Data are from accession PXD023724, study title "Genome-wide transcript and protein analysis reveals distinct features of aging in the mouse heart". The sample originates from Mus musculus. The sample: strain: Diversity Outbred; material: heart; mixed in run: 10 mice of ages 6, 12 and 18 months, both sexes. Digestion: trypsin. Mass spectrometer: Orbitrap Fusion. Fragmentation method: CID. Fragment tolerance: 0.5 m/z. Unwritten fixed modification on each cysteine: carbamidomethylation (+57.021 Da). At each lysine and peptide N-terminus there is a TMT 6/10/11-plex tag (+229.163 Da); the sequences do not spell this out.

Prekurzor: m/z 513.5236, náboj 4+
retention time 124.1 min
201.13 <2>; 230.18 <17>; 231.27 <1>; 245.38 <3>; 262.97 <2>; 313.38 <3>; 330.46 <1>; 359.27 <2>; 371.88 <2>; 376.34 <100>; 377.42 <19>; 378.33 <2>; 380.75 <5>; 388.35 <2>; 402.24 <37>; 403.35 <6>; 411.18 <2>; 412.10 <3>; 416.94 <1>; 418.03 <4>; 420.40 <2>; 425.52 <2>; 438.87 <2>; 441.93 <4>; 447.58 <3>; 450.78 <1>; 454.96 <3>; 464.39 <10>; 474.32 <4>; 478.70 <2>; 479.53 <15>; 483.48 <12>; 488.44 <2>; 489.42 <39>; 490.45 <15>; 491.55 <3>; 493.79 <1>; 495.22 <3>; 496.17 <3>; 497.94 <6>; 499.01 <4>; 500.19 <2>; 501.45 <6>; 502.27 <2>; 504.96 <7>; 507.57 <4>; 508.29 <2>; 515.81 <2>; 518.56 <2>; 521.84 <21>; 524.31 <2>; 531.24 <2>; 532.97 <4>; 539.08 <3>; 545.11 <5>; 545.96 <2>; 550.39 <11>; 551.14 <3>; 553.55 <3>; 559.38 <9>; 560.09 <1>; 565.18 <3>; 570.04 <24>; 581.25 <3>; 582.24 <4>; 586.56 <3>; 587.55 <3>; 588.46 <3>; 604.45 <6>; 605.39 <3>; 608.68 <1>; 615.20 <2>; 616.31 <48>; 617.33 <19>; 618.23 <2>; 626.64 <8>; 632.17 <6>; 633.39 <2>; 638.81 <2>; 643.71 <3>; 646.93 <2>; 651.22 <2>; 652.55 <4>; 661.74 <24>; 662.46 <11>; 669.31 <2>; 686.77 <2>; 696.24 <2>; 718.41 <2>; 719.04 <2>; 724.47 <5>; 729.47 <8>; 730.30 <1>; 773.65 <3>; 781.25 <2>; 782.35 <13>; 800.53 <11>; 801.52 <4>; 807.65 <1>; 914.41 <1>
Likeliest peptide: GDVDLALPNVEGDLK and a calcium ion in place of two protons (+37.947 Da), position not fixed by the fragments
Confidence in the match: very likely, 90%
Neutral mass: 2050.065 Da
What each peak is:
359.27	y1-NH3
376.34	y1
377.42	y1 isotope
402.24	b2
403.35	b2 isotope
464.39	y6 2+
489.42	y2
490.45	y2 isotope
501.45	b3
502.27	b3 isotope
570.04	y8 2+
604.45	y3
605.39	y3 isotope
616.31	b4
617.33	b4 isotope
661.74	y10 2+
718.41	y11 2+
729.47	b5
730.30	b5 isotope
782.35	b13 2+ or b6-H2O
800.53	b6
801.52	b6 isotope